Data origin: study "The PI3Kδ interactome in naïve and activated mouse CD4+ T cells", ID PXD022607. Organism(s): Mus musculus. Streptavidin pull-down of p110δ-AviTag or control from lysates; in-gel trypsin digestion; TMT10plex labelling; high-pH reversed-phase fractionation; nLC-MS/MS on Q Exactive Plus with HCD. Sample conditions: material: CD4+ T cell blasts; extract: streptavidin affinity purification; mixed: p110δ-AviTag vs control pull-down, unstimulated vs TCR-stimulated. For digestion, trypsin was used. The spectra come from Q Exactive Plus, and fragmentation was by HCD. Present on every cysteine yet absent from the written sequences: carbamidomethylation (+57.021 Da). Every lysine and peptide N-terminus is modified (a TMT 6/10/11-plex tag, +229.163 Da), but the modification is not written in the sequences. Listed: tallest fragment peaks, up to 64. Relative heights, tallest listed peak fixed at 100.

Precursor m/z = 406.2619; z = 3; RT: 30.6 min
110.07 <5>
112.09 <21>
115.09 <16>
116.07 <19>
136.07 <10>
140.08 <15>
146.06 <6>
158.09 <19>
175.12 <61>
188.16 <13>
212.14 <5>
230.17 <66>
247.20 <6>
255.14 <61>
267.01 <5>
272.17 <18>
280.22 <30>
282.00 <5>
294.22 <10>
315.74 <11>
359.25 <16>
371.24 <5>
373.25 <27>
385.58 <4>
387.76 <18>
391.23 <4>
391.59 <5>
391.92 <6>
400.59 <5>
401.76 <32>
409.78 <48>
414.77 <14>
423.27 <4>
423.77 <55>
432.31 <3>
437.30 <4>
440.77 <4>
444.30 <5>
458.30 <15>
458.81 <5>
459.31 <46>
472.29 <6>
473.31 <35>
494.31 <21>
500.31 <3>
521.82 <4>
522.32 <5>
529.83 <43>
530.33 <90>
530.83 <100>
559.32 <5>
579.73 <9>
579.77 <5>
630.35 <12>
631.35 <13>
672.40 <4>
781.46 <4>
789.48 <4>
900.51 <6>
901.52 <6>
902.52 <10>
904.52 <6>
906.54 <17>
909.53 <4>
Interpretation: KASTVPR (99%)
Precursor error: -5.4 ppm
Source protein: HAUS augmin-like complex subunit 8 (Haus8, Q99L00)
Organism: Mus musculus
Precursor neutral mass: 1215.764 Da
Fragment assignments: 175.12 y1+, 272.17 y2+, 371.24 y3+, 472.29 y4+, 559.32 y5+, 630.35 y6+, 294.22 b1++, 373.25 b3++, 423.77 b4++, 473.31 b5++, 158.09 y1-NH3+, 255.14 y2-NH3+, 414.77 b4-H2O++, 112.09 immonium R-NH3, 230.17 tag ion